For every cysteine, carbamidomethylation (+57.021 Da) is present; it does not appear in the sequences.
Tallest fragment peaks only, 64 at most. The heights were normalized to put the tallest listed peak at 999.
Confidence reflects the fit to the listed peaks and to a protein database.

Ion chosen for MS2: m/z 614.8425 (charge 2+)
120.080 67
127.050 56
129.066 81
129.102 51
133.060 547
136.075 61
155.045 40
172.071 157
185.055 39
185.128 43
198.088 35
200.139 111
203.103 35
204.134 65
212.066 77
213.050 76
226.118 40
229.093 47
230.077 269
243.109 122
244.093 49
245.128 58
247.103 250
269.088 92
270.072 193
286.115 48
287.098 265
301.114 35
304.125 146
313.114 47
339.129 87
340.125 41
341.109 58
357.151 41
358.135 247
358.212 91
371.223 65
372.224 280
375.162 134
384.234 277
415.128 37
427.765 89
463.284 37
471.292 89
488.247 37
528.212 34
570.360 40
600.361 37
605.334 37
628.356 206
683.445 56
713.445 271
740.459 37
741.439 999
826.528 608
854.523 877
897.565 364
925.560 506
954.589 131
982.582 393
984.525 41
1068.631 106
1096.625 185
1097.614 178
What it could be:
  NLRPFLLAGNN | 50%
  NLRPFLIAGNN | 50%
I/L variants: identical fragment masses.
Measured neutral mass: 1227.670 Da
Ion assignments, assuming the first:
120.080 67 F immonium
127.050 56 none
129.066 81 int. AG
129.102 51 none
133.060 547 y1
136.075 61 none
155.045 40 none
172.071 157 int. GN
185.055 39 none
185.128 43 int. LA
198.088 35 none
200.139 111 a2
203.103 35 none
204.134 65 none
212.066 77 none
213.050 76 none
226.118 40 none
229.093 47 y2-H2O
230.077 269 y2-NH3
243.109 122 int. AGN
244.093 49 none
245.128 58 int. PF
247.103 250 y2
269.088 92 none
270.072 193 none
286.115 48 y3-H2O
287.098 265 y3-NH3
301.114 35 none
304.125 146 y3
313.114 47 none
339.129 87 none
340.125 41 none
341.109 58 none
357.151 41 y4-H2O
358.135 247 y4-NH3
358.212 91 int. PFL
371.223 65 b6^2
372.224 280 none
375.162 134 y4
384.234 277 b3
415.128 37 none
427.765 89 b7^2
463.284 37 b8^2
471.292 89 int. PFLL
488.247 37 y5
528.212 34 none
570.360 40 none
600.361 37 a5
605.334 37 none
628.356 206 b5
683.445 56 none
713.445 271 a6
740.459 37 none
741.439 999 b6
826.528 608 a7
854.523 877 b7
897.565 364 a8
925.560 506 b8
954.589 131 a9
982.582 393 b9
984.525 41 y9-NH3
1068.631 106 a10
1096.625 185 b10
1097.614 178 y10-NH3

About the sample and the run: Cleaved with trypsin. Instrument = Orbitrap Exploris 480; fragmentation = HCD.